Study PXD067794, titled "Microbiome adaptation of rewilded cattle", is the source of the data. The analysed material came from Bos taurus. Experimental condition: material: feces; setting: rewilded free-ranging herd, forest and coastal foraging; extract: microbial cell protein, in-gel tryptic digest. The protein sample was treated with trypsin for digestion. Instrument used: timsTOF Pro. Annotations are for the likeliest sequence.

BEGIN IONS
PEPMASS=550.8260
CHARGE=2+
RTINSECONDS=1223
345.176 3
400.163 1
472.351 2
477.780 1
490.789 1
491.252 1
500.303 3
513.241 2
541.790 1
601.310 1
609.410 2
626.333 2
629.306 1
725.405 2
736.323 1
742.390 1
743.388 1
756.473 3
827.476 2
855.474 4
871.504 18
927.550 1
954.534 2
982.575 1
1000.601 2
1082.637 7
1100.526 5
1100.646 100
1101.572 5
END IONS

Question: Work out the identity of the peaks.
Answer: [(472.351, "y4"), (609.410, "y5 +H"), (756.473, "y6 +F"), (871.504, "y7 +D"), (500.303, "y8²⁺ +K"), (345.176, "b3 +TKD"), (629.306, "b5 +FH"), (742.390, "b6 +L"), (855.474, "b7 +I"), (954.534, "b8 +V"), (477.780, "b8²⁺"), (982.575, "y8-NH3"), (601.310, "a5"), (827.476, "a7"), (1100.646, "parent"), (400.163, "internal DFH")]

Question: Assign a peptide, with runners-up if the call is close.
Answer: TKDFHLIVK, probability 0.99

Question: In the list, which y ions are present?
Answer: y4, y5, y6, y7 and y8.

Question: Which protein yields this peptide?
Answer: Transmembrane and immunoglobulin domain-containing protein 1 (TMIGD1, Q3T113), residues 204 to 212.